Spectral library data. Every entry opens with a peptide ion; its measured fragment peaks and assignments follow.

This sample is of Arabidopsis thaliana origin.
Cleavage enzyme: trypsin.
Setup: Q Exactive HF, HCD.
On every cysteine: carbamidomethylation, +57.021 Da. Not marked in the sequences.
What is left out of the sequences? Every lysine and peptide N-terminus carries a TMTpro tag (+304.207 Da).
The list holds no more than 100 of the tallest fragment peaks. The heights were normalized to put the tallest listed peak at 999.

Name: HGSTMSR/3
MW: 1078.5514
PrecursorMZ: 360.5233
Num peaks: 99
102.055 53
104.053 52 imm M
110.072 721 imm H
111.069 15
112.087 67 imm R-NH3
113.071 20
115.087 28
116.071 42
117.066 17 internal GS-CO
120.069 16
123.075 11
143.081 13
145.061 21 internal GS
151.097 13
157.097 28
157.108 12 y(1)-H2O
158.092 92 y(1)-NH3
161.092 12 internal ST-CO
167.092 29
171.076 12 internal ST-H2O
173.149 14
175.119 245 y(1)
185.116 15
186.087 14
189.087 14 internal ST
191.085 11 internal MS-CO
193.108 23
195.087 38
198.638 10
199.645 18
200.103 12
202.119 17
205.101 29 internal TM-CO
207.141 59
207.643 999
210.087 21
219.080 17 internal MS
221.139 19
221.640 465 b(1)^2
227.114 14
228.098 62 internal GST-H2O
230.170 24
233.096 13 internal TM
236.154 42
244.141 14 y(2)-H2O
245.124 111 y(2)-NH3
246.109 22 internal GST
248.194 22
250.151 65 b(2)^2
255.144 13
258.159 13
259.163 26
260.160 25
262.151 100 y(2)
263.166 22
270.664 34
273.128 10
279.669 21
283.682 11
284.661 45 b(3)-H2O^2
289.160 11
293.667 28 b(3)^2
302.116 12
304.211 12
304.230 21
305.214 256 tag ion
321.188 16
323.225 17
325.163 12
326.180 24
335.186 21 b(4)-H2O^2
343.173 16
354.521 12 parent-H2O^3
358.154 10
375.181 11 y(3)-H2O
376.165 41 y(3)-NH3
379.178 24
388.179 30
388.287 14
392.247 27
393.191 129 y(3)
407.684 23
414.278 51 a(1)
442.273 52 b(1)
450.212 17
451.319 34
476.229 20 y(4)-H2O
494.239 137 y(4)
499.294 23 b(2)
545.250 14
563.260 19 y(5)-H2O
581.271 113 y(5)
582.358 16
586.327 10 b(3)
594.265 10
602.271 18
620.282 69 y(6)-H2O
638.292 267 y(6)
775.350 13
Match confidence: 99%

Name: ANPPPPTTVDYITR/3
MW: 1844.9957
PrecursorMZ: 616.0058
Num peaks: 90
102.056 22
110.072 31
112.087 19 imm R-NH3
116.071 12
120.081 20
122.571 14
123.989 12
136.076 30 imm Y
158.093 24 y(1)-NH3
167.118 12 internal PP-CO
173.129 11
175.119 129 y(1)
183.113 23
192.015 12
195.113 16 internal PP
199.108 13 internal PT
210.025 178
211.108 12
212.041 47
230.078 19
230.171 86
232.177 18
245.652 14
259.140 21 y(2)-NH3
268.013 31
271.667 43
272.136 24
276.167 12 y(2)
282.145 13
285.040 26
289.162 104
294.177 36
295.024 11
305.214 115 tag ion
323.225 29
347.204 13
348.257 27 a(1)
372.188 10
376.252 131 b(1)
388.288 84
417.246 75
418.299 21
435.235 10
439.078 21
445.274 20
451.320 284
457.089 17
461.303 14
462.300 58 a(2)
489.293 62
490.295 999 b(2)
514.249 14 internal PTTVD
533.825 11
534.365 11
552.315 146 y(4)
562.353 20
564.405 86
581.809 32 y(10)^2
587.348 23 b(3)
594.346 12
607.335 13
611.304 18 internal PPTTVD
618.379 18
651.437 36
667.342 26 y(5)
708.458 51
717.447 16
744.495 19
766.410 16 y(6)
811.468 15
843.443 10
844.461 10
844.964 19
845.450 19
867.457 29 y(7)
968.506 32 y(8)
1021.577 13
1047.569 19
1048.547 12
1056.585 14
1058.588 14
1065.582 111
1071.582 10
1073.589 26
1074.589 29
1100.601 11
1144.629 12
1162.641 94 b(9)-NH3
1259.697 15
1533.826 10
Match confidence: 99%

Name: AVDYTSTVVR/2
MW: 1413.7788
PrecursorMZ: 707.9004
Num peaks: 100
101.072 64
102.056 174
110.072 796
112.088 107 imm R-NH3
116.071 83
120.081 95
136.076 347 imm Y
141.066 70
142.098 67
155.081 95
158.092 147 y(1)-NH3
159.113 95
171.077 67
173.150 122
175.119 934 y(1)
175.157 86
178.167 78
199.108 83
201.123 69
204.134 98
209.140 80
227.103 123
230.171 981
232.178 237
237.135 131
239.114 163
248.195 71
257.161 153 y(2)-NH3
274.187 93 y(2)
303.202 86
305.215 657 tag ion
323.225 207
348.257 118 a(1)
356.173 71
362.236 106
373.256 76 y(3)
376.251 310 b(1)
376.288 63
388.288 287
404.283 200
406.263 91
411.235 166
418.299 211
428.262 119
434.257 320
440.263 117
451.320 996
475.320 138 b(2)
519.309 103
530.238 131
535.306 175
540.231 68
541.346 539
561.334 73 y(5)
590.347 471 b(3)
601.310 66
629.308 166
655.411 135
662.384 79 y(6)
676.386 77
677.372 102
685.881 71
698.892 76 parent-H2O^2
699.397 137
700.342 155
734.449 159
739.391 90
753.412 203 b(4)
769.360 218
781.419 89
787.370 119
807.442 67 y(7)-H2O
825.447 999 y(7)
854.466 65 b(5)
855.440 102
873.450 65
881.506 209
923.476 75 b(6)-H2O
940.475 90 y(8)
1024.546 89
1039.543 94 y(9)
1185.652 132
1186.637 73
1197.661 73
1213.662 66
1214.670 91
1215.648 73
1216.649 75
1237.633 88
1238.664 72
1239.668 145
1240.644 192
1241.675 212
1242.673 250
1243.650 117
1254.684 224
1255.684 423
1257.692 670
1258.692 821
1259.698 994
Match confidence: 99%

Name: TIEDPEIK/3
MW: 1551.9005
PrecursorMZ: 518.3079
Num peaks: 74
102.056 125 imm E
112.827 16
116.071 35
120.081 15
136.076 18
173.150 15
175.119 21
178.087 15
185.092 54 internal DP-CO
190.850 10
195.077 36
196.061 23
197.129 28
199.071 18
199.108 263 internal PE-CO
203.143 11
213.087 56 internal DP
215.139 18
227.067 68 internal ED-H2O
227.103 360 internal PE
230.066 14
230.171 144
232.177 39
245.077 40 internal ED
248.194 14
274.187 18
282.706 13 y(2)^2
299.061 28
301.103 16
301.779 22
305.214 98 tag ion
324.120 21 internal EDP-H2O
340.186 17 internal PEI
342.130 37 internal EDP
358.161 15 internal IED
362.236 34
378.267 30 a(1)
386.747 39 y(4)-H2O^2
388.252 61
388.284 35
395.753 50 y(4)^2
405.259 25
406.262 371 b(1)
420.240 22
430.736 19
434.292 12 y(1)-NH3
450.318 64
451.320 999 y(1)
461.304 17
475.319 17
491.352 43 a(2)
501.336 43 b(2)-H2O
505.294 15
563.402 30
564.404 530 y(2)
620.395 41 a(3)
630.377 11 b(3)-H2O
647.388 14
648.390 247 b(3)
652.364 24
665.416 17
675.436 91 y(3)-H2O
691.432 27
693.446 140 y(3)
745.407 57 b(4)-H2O
754.484 18
762.414 58
763.337 11
763.416 845 b(4)
790.500 43 y(4)
860.479 10
961.515 40 a(6)
962.534 18
989.509 105 b(6)
Match confidence: 99%

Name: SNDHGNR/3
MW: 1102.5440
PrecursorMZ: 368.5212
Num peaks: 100
100.113 60
101.071 101
110.072 868 imm H
112.087 121 imm R-NH3
113.071 77
114.103 28
115.087 73
116.071 96
118.062 25
120.069 50
136.087 187
140.082 28
148.084 22
155.093 27
157.108 30 y(1)-H2O
158.092 189 y(1)-NH3
158.139 25
164.082 54
167.056 27
167.093 24
172.108 34
175.110 41
175.119 999 y(1)
181.108 26
194.648 62
195.088 59
205.957 28
221.085 62
230.171 75
242.125 77 y(4)^2
248.196 24
253.094 25
255.109 23
258.186 37
267.209 72
272.135 29 y(2)-NH3
278.125 42
282.118 21
286.151 29
289.161 33 y(2)
299.061 37
301.769 24
301.786 24
302.727 59
303.213 24
305.214 155 tag ion
311.144 22
323.244 22
327.078 135
329.156 34 y(3)-NH3
329.715 22
346.184 337 y(3)
350.726 65
352.171 23
356.167 33
356.687 22
359.203 40
359.237 124
359.731 62
362.235 61
362.519 20 parent-H2O^3
374.234 22
388.287 57
392.245 72 b(1)
414.277 34
419.680 38
442.274 25
461.303 49
476.279 38
483.241 176 y(4)
506.286 52 b(2)
506.323 26
516.346 36
539.372 21
544.338 73
545.331 33
546.313 79
547.306 25
557.268 27
558.322 25
560.341 61
561.329 37
561.371 29
562.343 74
563.339 145
574.294 92
575.348 124
576.344 112
578.355 298
579.357 371
580.363 537
581.407 30
590.433 39
598.270 25 y(5)
601.342 37
602.888 25
607.353 36
621.316 94 b(3)
712.317 34 y(6)
799.347 37
Match confidence: 99%